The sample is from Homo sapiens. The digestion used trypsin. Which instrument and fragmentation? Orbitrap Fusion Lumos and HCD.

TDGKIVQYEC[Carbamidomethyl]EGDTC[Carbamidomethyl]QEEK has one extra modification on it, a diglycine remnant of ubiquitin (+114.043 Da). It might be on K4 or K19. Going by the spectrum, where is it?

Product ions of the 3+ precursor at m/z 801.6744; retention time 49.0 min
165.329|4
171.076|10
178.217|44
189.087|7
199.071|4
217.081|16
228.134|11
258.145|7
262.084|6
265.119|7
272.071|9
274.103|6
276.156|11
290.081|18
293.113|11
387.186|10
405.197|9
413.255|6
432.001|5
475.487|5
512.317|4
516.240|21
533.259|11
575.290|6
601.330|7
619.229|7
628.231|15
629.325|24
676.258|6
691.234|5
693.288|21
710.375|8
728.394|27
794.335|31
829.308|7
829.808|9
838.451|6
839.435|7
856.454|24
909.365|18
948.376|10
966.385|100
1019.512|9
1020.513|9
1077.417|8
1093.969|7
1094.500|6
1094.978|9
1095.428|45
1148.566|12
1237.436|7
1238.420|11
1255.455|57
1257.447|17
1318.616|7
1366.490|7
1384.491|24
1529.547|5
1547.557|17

y8 at 966.385, y9 at 1095.428 and y10 at 1255.455 can be matched with the modification on K4, but not with it on K19. The site is K4, and the peptide is written TDGK[GG]IVQYEC[Carbamidomethyl]EGDTC[Carbamidomethyl]QEEK.

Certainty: 99%
Fragment annotation:
276.156 → y2
405.197 → y3
533.259 → y4
693.288 → y5
794.335 → y6
909.365 → y7
966.385 → y8
1095.428 → y9
1255.455 → y10
628.231 → y10++
1384.491 → y11
1547.557 → y12
1093.969 → y17++
217.081 → b2
274.103 → b3
516.240 → b4
629.325 → b5
728.394 → b6
856.454 → b7
1019.512 → b8
1148.566 → b9
258.145 → y2-H2O
387.186 → y3-H2O
676.258 → y5-NH3
948.376 → y8-H2O
1077.417 → y9-H2O
1237.436 → y10-H2O
1238.420 → y10-NH3
619.229 → y10-H2O++
1366.490 → y11-H2O
1529.547 → y12-H2O
829.308 → y13-H2O++
829.808 → y13-NH3++
199.071 → b2-H2O
710.375 → b6-H2O
838.451 → b7-H2O
839.435 → b7-NH3
189.087 → a2
601.330 → a5
228.134 → int VQ
262.084 → int TC[Carbamidomethyl]
265.119 → int YE-CO
272.071 → int EC[Carbamidomethyl]-H2O
290.081 → int EC[Carbamidomethyl]
293.113 → int YE
512.317 → int GK[GG]IV
1020.513 → b8 13C